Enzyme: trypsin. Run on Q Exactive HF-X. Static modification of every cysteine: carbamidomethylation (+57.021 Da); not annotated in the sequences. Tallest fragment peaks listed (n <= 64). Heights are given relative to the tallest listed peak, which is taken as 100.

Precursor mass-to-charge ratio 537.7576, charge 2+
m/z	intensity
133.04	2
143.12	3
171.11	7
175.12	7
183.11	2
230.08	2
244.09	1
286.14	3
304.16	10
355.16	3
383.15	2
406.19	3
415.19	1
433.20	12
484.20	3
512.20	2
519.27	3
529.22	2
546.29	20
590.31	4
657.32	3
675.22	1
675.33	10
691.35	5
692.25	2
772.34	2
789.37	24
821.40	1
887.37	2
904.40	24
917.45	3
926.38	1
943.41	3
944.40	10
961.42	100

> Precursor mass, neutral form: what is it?
1073.501 Da, found by subtracting 1.00728 from the m/z and multiplying the difference by 2.

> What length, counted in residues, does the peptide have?
Residue count: 9.

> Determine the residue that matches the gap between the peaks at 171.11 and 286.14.
A residue mass of 115.03, that of aspartate (D), matches the observed gap of 115.03.

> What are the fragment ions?
143.12 a2, 171.11 b2, 175.12 y1, 230.08 int. DN, 244.09 int. NE, 286.14 b3, 304.16 y2, 383.15 b4-NH3, 415.19 y3-H2O, 433.20 y3, 512.20 b5-NH3, 529.22 b5, 546.29 y4, 657.32 y5-H2O, 675.33 y5, 772.34 y6-NH3, 789.37 y6, 887.37 y7-NH3, 904.40 y7, 943.41 y8-H2O, 944.40 y8-NH3, 961.42 y8

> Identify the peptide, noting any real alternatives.
IGDNELEER - 99%

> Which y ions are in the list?
y1, y2, y3, y4, y5, y6, y7 and y8.

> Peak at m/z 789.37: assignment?
Assignment for m/z 789.37: y6, i.e. the last 6 residues (NELEER), charge 1+.